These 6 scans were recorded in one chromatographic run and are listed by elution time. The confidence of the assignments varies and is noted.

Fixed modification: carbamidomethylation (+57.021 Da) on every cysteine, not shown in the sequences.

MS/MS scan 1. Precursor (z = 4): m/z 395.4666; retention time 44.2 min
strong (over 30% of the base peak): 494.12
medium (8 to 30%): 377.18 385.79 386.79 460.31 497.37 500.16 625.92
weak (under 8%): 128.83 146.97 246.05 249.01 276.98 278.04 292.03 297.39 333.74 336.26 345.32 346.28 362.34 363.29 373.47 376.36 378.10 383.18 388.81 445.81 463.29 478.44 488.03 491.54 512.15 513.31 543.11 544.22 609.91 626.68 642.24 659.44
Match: VTKPDLVHQEAVDK
Match confidence: probable, 95%
Other contenders: none in contention
Error: -2.5 ppm; Share of listed intensity explained: 45%; Residues whose order the peaks leave open: P4-L6, Q9-A11
Assigned peaks: 494.12 y13^3 | 460.31 y12^3 | 377.18 b7^2 | 625.92 y11^2 | 445.81 b8^2 | 609.91 b11^2 | 659.44 b12^2 | 146.97 y1 | 463.29 y8^2

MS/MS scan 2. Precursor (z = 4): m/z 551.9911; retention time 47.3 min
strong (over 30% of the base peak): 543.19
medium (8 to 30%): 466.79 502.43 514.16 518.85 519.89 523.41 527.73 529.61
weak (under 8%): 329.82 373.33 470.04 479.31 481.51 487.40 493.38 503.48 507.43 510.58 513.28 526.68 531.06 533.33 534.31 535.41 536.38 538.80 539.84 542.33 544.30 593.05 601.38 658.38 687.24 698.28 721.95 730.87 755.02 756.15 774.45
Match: NHPGSDTS(ph)PEAEASSGGGGVALK
Match confidence: favoured, 70%
Other contenders: NHPGS(ph)DTSPEAEASSGGGGVALK - outside chance, 10%; NHPGSDT(ph)SPEAEASSGGGGVALK - outside chance, 10%
Assigned peaks, taking the likeliest candidate: 543.19 y13-H2O^2 or b10-H2O^2 | 527.73 precursor-H3PO4^4 | 601.38 y7 | 658.38 y8

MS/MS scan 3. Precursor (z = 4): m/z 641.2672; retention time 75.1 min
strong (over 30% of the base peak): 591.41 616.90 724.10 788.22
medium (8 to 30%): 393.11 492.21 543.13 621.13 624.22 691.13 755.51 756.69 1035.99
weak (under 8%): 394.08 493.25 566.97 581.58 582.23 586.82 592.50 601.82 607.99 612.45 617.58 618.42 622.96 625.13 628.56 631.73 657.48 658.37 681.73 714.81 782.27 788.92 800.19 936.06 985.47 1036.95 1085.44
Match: no peptide assigned

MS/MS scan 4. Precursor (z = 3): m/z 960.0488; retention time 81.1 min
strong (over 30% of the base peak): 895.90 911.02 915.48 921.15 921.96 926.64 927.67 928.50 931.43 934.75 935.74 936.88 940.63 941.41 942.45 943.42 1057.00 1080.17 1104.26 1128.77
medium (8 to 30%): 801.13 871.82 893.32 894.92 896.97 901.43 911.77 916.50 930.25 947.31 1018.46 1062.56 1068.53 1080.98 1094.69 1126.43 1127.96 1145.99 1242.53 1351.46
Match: no reliable match

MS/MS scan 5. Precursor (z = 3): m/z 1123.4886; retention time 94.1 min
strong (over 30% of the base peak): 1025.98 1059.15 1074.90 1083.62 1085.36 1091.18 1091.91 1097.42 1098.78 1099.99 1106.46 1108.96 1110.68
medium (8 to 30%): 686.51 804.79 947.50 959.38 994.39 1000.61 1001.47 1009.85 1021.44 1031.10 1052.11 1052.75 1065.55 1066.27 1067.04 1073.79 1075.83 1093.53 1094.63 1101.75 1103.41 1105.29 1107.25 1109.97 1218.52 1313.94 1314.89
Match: unknown

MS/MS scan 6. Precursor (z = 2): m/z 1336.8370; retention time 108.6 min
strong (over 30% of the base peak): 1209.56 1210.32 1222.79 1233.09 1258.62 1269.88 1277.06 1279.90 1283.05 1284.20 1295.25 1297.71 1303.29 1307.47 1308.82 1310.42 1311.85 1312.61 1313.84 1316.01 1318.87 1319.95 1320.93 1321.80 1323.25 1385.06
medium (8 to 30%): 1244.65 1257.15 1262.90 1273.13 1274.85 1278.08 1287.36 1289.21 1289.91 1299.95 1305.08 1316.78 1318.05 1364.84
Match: unidentified

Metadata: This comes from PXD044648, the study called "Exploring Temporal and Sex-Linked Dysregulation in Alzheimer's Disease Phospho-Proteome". The sample is from Mus musculus. Sample conditions: material: hippocampus; time: 9 months of age; extract: TiO2-enriched phosphopeptides. Enzymatic digestion was performed using trypsin. Mass spectrometer: LTQ Orbitrap Elite. Fragmentation method: CID. Fragment m/z values are accurate only to about 0.5.